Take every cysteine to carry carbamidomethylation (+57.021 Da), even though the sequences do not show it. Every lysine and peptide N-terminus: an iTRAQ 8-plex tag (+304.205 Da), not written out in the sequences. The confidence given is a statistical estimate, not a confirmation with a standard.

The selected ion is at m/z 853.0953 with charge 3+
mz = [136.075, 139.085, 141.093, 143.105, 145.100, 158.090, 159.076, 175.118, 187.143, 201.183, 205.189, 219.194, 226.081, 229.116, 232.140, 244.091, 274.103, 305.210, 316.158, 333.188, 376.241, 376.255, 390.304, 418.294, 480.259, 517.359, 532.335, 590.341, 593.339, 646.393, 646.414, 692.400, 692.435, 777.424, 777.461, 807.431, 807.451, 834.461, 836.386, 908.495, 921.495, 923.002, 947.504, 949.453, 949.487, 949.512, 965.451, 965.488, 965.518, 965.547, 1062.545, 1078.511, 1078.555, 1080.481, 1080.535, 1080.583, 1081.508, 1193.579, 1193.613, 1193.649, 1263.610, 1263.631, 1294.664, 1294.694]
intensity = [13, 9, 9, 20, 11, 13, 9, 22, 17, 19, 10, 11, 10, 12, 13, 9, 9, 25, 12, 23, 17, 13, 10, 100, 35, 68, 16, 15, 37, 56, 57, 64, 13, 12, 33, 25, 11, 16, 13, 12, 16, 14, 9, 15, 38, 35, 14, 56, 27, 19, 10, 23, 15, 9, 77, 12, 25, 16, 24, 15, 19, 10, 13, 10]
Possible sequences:
1. IVEMGDENATLDGTDVLFTGR (99%)
Elemental formula: C102[13C]7H177N28[15N]O39S
Calculated monoisotopic mass: 2556.2684 Da
Cleavages seen: 19 of 20
From protein: DDAH family member 2, ADMA-independent (DDAH2, A0ABI7Y225)
Neutral mass: 2556.264 Da
Marked peaks: y1-17 at 158.09 | int GT at 159.08 | y1 at 175.12 | int EN-18 at 226.08 | int VE at 229.12 | y2 at 232.14 | int EN at 244.09 | int DGT at 274.10 | intact tag at 305.21 | y3-17 at 316.16 | y3 at 333.19 | a1 at 390.30 | b1 at 418.29 | y4 at 480.26 | b2 at 517.36 | y5 at 593.34 | b3 at 646.41 | y6 at 692.40 | b4 at 777.46 | y7 at 807.43 | b5 at 834.46 | y8 at 908.50 | a6 at 921.50 | y9-18 at 947.50 | b6 at 949.49 | y9 at 965.52 | b7 at 1078.56 | y10 at 1080.54 | y11 at 1193.61 | b9 at 1263.61 | y12 at 1294.66

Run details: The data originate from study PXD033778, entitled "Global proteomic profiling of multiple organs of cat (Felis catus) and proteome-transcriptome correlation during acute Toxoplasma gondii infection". Taxon: Felis catus. Recorded for this sample: time: 7 days post-infection. Digestion: trypsin. Analysis was carried out on TripleTOF 5600.